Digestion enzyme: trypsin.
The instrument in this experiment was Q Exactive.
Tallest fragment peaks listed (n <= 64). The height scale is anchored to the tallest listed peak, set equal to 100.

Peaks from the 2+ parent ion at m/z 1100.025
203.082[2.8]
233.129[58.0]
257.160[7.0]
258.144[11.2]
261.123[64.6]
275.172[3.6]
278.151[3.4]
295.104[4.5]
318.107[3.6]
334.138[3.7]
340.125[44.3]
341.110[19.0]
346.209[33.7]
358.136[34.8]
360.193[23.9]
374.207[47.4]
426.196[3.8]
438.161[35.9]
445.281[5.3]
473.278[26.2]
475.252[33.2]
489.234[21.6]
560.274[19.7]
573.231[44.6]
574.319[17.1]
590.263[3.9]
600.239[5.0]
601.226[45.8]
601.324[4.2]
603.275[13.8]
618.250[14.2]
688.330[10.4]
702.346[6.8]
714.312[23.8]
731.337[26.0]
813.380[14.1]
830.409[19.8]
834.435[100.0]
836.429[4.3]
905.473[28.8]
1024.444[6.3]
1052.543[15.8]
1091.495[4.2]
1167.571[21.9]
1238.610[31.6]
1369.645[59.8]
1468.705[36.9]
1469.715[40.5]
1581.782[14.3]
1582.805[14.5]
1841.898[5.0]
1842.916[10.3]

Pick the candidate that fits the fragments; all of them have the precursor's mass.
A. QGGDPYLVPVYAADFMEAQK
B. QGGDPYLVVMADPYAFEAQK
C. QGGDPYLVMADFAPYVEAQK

(C)
Matches among the b and y ions: 11 for A, 11 for B and 17 for C.

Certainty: 99%
Peaks accounted for: 275.172 is y2; 346.209 is y3; 475.252 is y4; 574.319 is y5; 834.435 is y7; 905.473 is y8; 1052.543 is y9; 1167.571 is y10; 1238.610 is y11; 1369.645 is y12; 1468.705 is y13; 1581.782 is y14; 1841.898 is y16; 358.136 is b4; 618.250 is b6; 731.337 is b7; 830.409 is b8; 257.160 is y2-H2O; 258.144 is y2-NH3; 340.125 is b4-H2O; 341.110 is b4-NH3; 438.161 is b5-NH3; 600.239 is b6-H2O; 601.226 is b6-NH3; 714.312 is b7-NH3; 813.380 is b8-NH3; 233.129 is int. PY-CO; 261.123 is int. PY; 334.138 is int. ADF; 360.193 is int. PYV; 374.207 is int. PYL; 473.278 is int. PYLV; 489.234 is int. DPYL; 560.274 is int. PYVEA; 688.330 is int. PYVEAQ; 1469.715 is y13 iso1; 1842.916 is y16 iso1